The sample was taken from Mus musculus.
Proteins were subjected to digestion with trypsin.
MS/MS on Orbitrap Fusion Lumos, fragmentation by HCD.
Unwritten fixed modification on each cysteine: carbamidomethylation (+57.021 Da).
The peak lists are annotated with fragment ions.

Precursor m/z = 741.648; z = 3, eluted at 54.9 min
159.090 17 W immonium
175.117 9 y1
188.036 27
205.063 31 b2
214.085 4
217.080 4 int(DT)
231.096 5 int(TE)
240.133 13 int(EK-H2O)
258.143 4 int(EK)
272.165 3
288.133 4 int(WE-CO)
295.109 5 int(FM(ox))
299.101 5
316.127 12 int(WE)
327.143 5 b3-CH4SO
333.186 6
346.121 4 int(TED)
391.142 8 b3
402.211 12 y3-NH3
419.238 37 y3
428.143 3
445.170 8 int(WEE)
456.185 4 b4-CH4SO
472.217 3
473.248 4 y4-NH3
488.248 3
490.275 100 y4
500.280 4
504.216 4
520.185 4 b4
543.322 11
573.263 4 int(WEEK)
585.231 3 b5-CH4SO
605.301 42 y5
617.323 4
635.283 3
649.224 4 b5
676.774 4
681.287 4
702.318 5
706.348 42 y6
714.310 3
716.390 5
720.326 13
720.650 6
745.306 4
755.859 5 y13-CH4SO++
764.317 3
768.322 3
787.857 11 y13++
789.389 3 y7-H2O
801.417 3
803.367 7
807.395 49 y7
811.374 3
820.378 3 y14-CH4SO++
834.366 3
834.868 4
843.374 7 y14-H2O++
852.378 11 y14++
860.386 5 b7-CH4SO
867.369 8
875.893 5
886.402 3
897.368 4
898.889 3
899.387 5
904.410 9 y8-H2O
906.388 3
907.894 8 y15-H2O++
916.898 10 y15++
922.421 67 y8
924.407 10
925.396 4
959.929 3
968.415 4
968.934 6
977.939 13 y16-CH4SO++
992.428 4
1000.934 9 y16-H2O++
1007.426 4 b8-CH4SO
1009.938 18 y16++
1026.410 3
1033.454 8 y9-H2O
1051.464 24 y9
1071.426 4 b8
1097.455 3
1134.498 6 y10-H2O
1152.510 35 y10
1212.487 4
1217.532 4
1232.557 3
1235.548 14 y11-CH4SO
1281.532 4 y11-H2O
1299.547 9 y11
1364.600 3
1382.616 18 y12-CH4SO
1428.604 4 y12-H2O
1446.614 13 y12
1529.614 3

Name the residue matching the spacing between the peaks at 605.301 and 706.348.
Here the gap is 101.047, a match for threonine (T) with its residue mass of 101.048.

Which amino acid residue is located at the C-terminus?
R (arginine).

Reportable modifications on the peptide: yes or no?
Yes, report oxidation on M2 and oxidation on M8.

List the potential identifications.
GM(ox)WEEKFM(ox)TEDTTDAPFR (confidence 0.99)

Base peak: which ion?
It is y4 at m/z 490.275: the last 4 residues (APFR), charge 1+.